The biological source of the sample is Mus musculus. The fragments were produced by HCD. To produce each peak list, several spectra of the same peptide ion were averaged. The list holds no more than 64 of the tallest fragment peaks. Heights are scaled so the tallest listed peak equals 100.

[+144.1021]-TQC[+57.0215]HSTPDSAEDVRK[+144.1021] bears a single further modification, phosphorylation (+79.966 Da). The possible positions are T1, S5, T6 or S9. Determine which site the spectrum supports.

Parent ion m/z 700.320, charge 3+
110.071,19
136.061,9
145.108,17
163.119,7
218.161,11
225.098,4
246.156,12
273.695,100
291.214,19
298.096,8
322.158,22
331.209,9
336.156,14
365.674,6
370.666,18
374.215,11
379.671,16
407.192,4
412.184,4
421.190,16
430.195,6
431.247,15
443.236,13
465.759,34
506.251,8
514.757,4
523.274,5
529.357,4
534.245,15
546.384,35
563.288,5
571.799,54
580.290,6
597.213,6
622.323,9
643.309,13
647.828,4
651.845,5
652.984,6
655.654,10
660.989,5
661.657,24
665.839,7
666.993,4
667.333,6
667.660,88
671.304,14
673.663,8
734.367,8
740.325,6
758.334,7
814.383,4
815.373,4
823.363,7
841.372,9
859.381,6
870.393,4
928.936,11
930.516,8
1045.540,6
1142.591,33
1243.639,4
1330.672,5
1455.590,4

ion(s): b6 2+ at 430.195 and b6 at 859.381 | fits: S9 | does not fit: T6. Fits S9, not S5: b5 2+ at 379.671, b6 2+ at 430.195 and b5 at 758.334. The site that agrees with b5 2+ at 379.671, b3 at 534.245 and b4 at 671.304 is S9 and not T1. [+144.1021]-TQC[+57.0215]HSTPDS[+79.9663]AEDVRK[+144.1021], with S9 as the site.

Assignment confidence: 99%
Assignments:
mz,ion
110.071,immonium H
145.108,tag ion
218.161,a1
225.098,internal-HS
246.156,b1
273.695,y3 2+
291.214,y1
298.096,internal-C[+57.0215]H
331.209,y4 2+
336.156,b4 2+
370.666,b5-H2O 2+
374.215,b2
379.671,b5 2+
421.190,b6-H2O 2+
430.195,b6 2+
431.247,y6 2+
465.759,y7-H3PO4 2+
506.251,a3
523.274,y8-H3PO4 2+
529.357,y3-NH3
534.245,b3
546.384,y3
571.799,y9-H3PO4 2+
622.323,y10-H3PO4 2+
643.309,a4
665.839,y11-H3PO4 2+
667.660,prec-H3PO4 3+
671.304,b4
734.367,y12-H3PO4 2+
740.325,b5-H2O
758.334,b5
814.383,y13-H3PO4 2+
841.372,b6-H2O
859.381,b6
930.516,y7-H3PO4
1045.540,y8-H3PO4
1142.591,y9-H3PO4
1243.639,y10-H3PO4
1330.672,y11-H3PO4
1455.590,b12-H3PO4